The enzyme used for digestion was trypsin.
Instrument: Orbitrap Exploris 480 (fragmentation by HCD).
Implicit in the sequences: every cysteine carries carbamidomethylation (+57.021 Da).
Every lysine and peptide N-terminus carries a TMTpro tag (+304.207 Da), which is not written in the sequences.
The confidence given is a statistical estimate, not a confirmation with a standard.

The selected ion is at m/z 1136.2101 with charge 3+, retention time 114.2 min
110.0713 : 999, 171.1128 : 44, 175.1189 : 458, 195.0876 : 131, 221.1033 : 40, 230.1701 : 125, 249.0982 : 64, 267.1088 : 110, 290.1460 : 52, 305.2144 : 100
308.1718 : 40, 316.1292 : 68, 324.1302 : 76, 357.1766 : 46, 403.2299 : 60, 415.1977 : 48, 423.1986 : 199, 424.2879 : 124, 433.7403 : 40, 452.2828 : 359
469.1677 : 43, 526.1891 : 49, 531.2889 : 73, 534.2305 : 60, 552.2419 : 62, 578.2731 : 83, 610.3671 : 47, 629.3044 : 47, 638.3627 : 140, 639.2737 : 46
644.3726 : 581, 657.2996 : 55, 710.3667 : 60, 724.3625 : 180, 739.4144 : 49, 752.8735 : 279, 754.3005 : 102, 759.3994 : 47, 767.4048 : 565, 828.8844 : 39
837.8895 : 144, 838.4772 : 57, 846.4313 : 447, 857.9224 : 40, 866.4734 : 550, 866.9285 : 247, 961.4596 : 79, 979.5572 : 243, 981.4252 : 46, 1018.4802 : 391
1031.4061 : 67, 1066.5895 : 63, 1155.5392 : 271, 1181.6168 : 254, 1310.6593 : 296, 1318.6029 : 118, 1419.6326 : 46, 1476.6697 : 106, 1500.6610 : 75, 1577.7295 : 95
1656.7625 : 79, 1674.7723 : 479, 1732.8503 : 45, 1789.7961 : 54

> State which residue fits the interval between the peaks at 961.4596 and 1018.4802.
Between the peaks lies a gap of 57.0206, matching glycine (G), for which the residue mass is 57.0215.

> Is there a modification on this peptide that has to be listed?
Nope.

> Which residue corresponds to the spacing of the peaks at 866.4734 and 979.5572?
The gap is 113.0838, which matches leucine or isoleucine (L/I), residue mass 113.0841.

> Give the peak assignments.
m/z 175.1189: y1
m/z 290.1460: y2
m/z 403.2299: y3
m/z 531.2889: y4
m/z 644.3726: y5
m/z 759.3994: y6
m/z 846.4313: y7
m/z 961.4596: y8
m/z 1018.4802: y9
m/z 1155.5392: y10
m/z 578.2731: y10 2+
m/z 1318.6029: y11
m/z 1476.6697: y13
m/z 1577.7295: y14
m/z 1674.7723: y15
m/z 837.8895: y15 2+
m/z 1789.7961: y16
m/z 452.2828: b1
m/z 638.3627: b2
m/z 767.4048: b3
m/z 866.4734: b4
m/z 979.5572: b5
m/z 1066.5895: b6
m/z 1181.6168: b7
m/z 1310.6593: b8
m/z 724.3625: b9 2+
m/z 752.8735: b10 2+
m/z 1732.8503: b12
m/z 866.9285: b12 2+
m/z 1656.7625: y15-H2O
m/z 828.8844: y15-H2O 2+
m/z 857.9224: b12-H2O 2+
m/z 424.2879: a1
m/z 610.3671: a2
m/z 739.4144: a3
m/z 838.4772: a4
m/z 171.1128: internal GI
m/z 195.0876: internal HG
m/z 249.0982: internal EH-H2O
m/z 267.1088: internal EH
m/z 308.1718: internal HGI
m/z 316.1292: internal WE
m/z 324.1302: internal EHG
m/z 357.1766: internal DLQ
m/z 415.1977: internal WEV
m/z 423.1986: internal HGID
m/z 469.1677: internal SDEH
m/z 657.2996: internal PTGTYH
m/z 110.0713: imm(H)
m/z 305.2144: cleaved tag

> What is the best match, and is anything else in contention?
FWEVISDEHGIDPTGTYHGDSDLQLDR, almost certain

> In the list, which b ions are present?
b1, b2, b3, b4, b5, b6, b7, b8, b9, b10 and b12.